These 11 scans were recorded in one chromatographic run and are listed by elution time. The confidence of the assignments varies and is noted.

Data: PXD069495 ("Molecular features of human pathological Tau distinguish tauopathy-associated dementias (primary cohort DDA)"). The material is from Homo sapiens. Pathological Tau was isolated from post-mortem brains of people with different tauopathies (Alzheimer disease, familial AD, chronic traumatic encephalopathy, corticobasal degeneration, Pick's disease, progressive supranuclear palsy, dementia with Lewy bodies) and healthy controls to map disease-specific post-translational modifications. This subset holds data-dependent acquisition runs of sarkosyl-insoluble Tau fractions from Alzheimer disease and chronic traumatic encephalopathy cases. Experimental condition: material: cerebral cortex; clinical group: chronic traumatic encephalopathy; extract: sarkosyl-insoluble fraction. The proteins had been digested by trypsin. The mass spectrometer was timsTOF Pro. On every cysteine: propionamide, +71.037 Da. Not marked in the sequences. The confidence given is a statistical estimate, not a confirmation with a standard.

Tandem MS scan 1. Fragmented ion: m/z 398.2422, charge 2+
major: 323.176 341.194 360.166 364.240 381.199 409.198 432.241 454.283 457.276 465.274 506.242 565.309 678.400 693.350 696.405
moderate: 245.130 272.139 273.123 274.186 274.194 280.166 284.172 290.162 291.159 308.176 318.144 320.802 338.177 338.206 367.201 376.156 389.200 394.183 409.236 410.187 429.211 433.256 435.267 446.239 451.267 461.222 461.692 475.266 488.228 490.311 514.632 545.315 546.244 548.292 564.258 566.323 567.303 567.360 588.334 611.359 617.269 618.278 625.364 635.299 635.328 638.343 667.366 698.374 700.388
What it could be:
1. VELIHGK: 65%
2. something unlisted: 35%
Interpreted peaks: 341.194 (y3); 454.283 (y4); 567.360 (y5); 678.400 (y6-H2O); 696.405 (y6)

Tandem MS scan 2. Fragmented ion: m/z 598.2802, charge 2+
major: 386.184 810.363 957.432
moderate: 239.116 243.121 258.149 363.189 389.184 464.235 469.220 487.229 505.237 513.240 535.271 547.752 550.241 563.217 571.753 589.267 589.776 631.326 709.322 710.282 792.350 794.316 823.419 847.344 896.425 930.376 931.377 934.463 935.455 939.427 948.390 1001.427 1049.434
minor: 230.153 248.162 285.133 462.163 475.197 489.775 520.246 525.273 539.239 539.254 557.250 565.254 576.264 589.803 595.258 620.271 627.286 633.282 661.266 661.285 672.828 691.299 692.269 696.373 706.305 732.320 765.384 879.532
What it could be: unidentified

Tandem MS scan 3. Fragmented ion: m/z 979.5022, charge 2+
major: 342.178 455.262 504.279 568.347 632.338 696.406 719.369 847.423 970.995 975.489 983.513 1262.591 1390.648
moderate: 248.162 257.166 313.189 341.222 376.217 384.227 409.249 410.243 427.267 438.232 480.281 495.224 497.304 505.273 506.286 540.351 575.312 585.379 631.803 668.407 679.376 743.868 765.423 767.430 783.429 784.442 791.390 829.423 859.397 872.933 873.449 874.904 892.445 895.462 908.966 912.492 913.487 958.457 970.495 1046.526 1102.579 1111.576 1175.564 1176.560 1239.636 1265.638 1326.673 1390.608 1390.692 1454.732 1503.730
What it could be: not identified

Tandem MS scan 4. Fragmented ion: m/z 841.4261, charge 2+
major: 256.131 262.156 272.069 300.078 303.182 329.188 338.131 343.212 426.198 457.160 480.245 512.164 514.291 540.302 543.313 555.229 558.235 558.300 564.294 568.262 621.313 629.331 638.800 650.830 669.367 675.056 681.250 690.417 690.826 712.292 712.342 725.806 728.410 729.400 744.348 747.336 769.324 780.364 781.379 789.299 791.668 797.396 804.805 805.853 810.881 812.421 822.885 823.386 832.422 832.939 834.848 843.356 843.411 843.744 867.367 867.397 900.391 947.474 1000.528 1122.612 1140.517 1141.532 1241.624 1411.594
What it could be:
1. SQLNVSSVSEQNAYR: 50%
2. something unlisted: 50%
Interpreted peaks: 329.188 (b3); 426.198 (b4-NH3); 629.331 (b6); 780.364 (y6); 867.397 (y7); 1140.517 (y10); 1141.532 (b11-H2O)

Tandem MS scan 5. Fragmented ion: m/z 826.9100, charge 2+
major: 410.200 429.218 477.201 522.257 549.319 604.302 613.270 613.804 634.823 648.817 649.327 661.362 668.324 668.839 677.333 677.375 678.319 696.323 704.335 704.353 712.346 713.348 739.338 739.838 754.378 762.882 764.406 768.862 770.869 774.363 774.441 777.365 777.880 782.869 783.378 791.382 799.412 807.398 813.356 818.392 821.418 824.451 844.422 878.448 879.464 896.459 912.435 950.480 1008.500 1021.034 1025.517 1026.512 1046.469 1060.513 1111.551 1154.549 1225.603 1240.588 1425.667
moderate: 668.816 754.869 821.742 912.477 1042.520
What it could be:
1. LADAGEALTFPEGYAK: 45%
2. something unlisted: 55%
Interpreted peaks: 410.200 (b5-H2O); 604.302 (y11-H2O 2+); 668.324 (y13-H2O 2+); 668.816 (y13-NH3 2+); 677.333 (y13 2+); 818.392 (prec-NH3 2+); 912.435 (y8); 1008.500 (y9-NH3); 1025.517 (y9); 1225.603 (y11)

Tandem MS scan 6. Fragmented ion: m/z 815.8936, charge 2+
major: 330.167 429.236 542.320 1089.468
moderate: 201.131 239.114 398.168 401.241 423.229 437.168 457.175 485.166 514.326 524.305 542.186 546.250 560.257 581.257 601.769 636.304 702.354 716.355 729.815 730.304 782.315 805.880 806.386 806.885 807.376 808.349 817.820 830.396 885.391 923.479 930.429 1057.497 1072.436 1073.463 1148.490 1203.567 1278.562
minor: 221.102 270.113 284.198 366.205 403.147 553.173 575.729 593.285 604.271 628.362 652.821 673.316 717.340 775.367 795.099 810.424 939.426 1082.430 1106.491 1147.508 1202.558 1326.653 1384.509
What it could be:
1. SLEVIPEKANDETGE: 45%
2. something unlisted: 55%
Interpreted peaks: 330.167 (b3); 401.241 (a4); 403.147 (int DETG); 429.236 (b4); 514.326 (a5); 524.305 (b5-H2O); 542.320 (b5); 806.885 (prec-H2O 2+); 807.376 (prec-NH3 2+); 1089.468 (y10); 1202.558 (y11)

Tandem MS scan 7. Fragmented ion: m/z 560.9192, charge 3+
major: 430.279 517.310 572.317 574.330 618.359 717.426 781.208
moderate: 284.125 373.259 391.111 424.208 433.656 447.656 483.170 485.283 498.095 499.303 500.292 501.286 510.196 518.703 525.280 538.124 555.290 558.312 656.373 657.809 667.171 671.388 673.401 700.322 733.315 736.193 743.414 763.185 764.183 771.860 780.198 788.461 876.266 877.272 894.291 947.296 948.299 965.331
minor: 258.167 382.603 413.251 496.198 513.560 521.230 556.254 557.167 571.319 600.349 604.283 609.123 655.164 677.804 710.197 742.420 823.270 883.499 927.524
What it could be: no peptide assigned

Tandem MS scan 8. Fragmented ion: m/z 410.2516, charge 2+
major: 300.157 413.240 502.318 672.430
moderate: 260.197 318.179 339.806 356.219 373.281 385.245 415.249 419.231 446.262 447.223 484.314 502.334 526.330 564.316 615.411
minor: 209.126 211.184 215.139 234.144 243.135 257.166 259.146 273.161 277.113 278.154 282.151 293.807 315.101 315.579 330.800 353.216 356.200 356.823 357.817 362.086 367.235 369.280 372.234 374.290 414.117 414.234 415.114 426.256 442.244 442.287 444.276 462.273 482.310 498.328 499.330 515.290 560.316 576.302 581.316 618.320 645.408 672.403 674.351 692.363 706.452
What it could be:
1. FGIEIIK: 80%
2. something unlisted: 20%
Interpreted peaks: 215.139 (int IE-CO); 243.135 (int IE); 260.197 (y2); 300.157 (int GIE); 318.179 (b3); 356.219 (int IEI); 373.281 (y3); 413.240 (int GIEI); 419.231 (a4); 447.223 (b4); 484.314 (y4-H2O); 502.318 (y4); 560.316 (b5); 615.411 (y5); 672.430 (y6)

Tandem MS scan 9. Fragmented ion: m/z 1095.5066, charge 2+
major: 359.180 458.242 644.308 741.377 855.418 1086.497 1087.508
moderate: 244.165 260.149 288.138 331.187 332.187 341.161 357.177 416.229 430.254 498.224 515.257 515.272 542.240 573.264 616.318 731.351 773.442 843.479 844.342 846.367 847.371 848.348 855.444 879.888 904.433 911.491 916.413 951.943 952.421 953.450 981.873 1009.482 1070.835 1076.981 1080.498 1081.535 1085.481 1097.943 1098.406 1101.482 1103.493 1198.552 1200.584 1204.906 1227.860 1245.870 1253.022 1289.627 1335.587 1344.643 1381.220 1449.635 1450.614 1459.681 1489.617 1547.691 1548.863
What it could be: unassigned

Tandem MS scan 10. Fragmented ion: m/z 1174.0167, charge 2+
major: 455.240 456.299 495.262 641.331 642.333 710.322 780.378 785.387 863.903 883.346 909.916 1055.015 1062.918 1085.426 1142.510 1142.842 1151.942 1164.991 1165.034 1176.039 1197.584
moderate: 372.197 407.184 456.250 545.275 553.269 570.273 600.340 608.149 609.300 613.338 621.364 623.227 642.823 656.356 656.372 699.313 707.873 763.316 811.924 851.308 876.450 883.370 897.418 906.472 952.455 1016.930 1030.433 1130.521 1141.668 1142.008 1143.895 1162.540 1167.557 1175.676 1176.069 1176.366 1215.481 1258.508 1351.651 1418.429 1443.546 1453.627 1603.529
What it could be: unassigned

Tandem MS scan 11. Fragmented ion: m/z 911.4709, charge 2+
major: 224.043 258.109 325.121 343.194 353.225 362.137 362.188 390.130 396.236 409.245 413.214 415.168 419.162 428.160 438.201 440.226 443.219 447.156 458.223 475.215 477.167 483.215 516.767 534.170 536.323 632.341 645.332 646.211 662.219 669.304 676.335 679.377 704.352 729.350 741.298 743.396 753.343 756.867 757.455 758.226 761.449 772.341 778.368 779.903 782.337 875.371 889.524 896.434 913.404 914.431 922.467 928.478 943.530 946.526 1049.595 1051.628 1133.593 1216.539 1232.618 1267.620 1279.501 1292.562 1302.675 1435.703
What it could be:
1. DDTSNELVVGIIDYIR: 45%
2. something unlisted: 55%
Interpreted peaks: 662.219 (b6); 679.377 (y5)